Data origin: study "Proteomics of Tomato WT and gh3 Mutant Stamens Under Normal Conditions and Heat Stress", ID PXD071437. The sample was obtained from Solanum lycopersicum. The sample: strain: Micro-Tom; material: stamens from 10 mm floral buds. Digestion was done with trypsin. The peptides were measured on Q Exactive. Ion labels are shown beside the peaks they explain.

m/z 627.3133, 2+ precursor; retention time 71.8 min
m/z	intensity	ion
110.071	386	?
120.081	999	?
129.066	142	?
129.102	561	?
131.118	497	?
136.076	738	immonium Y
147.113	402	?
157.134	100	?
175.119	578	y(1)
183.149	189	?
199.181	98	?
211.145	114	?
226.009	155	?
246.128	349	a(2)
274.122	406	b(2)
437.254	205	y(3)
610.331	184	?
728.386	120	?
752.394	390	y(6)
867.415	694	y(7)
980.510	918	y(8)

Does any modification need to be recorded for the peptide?
Yes, carbamidomethylation on C2.

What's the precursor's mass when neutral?
Take the m/z, subtract 1.00728, multiply what remains by 2, and you get 1252.612 Da.

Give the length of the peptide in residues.
Number of residues: 10.

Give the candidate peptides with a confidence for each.
1. LC[Carbamidomethyl]LDSLDYVR, confident

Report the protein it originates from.
PCI domain-containing protein (LOC101249344, A0A3Q7FZG4), residues 159 to 168.

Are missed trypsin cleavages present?
There are none.